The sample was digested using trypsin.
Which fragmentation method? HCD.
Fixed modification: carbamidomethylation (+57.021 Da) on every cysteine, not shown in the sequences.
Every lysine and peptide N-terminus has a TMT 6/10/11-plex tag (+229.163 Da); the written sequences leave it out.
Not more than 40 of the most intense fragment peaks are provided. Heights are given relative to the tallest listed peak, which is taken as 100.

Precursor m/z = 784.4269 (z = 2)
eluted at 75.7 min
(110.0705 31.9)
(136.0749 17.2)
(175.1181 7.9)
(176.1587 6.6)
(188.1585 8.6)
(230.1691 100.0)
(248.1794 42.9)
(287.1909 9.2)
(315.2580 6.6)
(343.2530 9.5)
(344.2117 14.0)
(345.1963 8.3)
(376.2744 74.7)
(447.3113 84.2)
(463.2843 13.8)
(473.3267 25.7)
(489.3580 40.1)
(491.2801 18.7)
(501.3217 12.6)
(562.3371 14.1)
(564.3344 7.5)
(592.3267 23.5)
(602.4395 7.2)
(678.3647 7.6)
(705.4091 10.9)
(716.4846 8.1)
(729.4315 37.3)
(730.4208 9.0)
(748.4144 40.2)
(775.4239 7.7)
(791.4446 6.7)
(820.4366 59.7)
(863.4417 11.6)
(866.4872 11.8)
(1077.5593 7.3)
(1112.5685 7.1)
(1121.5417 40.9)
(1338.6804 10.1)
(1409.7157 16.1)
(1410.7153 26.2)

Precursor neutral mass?
1566.839 Da = 2 × (m/z − 1.00728).

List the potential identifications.
GGFTLDWDAK, probability 0.99

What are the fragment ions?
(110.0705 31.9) unassigned
(136.0749 17.2) unassigned
(175.1181 7.9) unassigned
(176.1587 6.6) unassigned
(188.1585 8.6) unassigned
(230.1691 100.0) intact tag
(248.1794 42.9) unassigned
(287.1909 9.2) b1
(315.2580 6.6) unassigned
(343.2530 9.5) unassigned
(344.2117 14.0) b2
(345.1963 8.3) unassigned
(376.2744 74.7) y1
(447.3113 84.2) y2
(463.2843 13.8) a3
(473.3267 25.7) unassigned
(489.3580 40.1) unassigned
(491.2801 18.7) b3
(501.3217 12.6) unassigned
(562.3371 14.1) y3
(564.3344 7.5) a4
(592.3267 23.5) b4
(602.4395 7.2) unassigned
(678.3647 7.6) unassigned
(705.4091 10.9) b5
(716.4846 8.1) unassigned
(729.4315 37.3) unassigned
(730.4208 9.0) unassigned
(748.4144 40.2) y4
(775.4239 7.7) precursor-H2O(2+)
(791.4446 6.7) unassigned
(820.4366 59.7) b6
(863.4417 11.6) y5
(866.4872 11.8) unassigned
(1077.5593 7.3) unassigned
(1112.5685 7.1) unassigned
(1121.5417 40.9) b8
(1338.6804 10.1) unassigned
(1409.7157 16.1) unassigned
(1410.7153 26.2) unassigned

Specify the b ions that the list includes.
b1, b2, b3, b4, b5, b6 and b8.

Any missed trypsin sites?
Count: 0.

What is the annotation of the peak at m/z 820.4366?
m/z 820.4366 is b6: the first 6 residues (GGFTLD), charge 1+.

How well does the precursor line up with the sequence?
With a calculated m/z of 784.4297, the error comes to -3.5 ppm.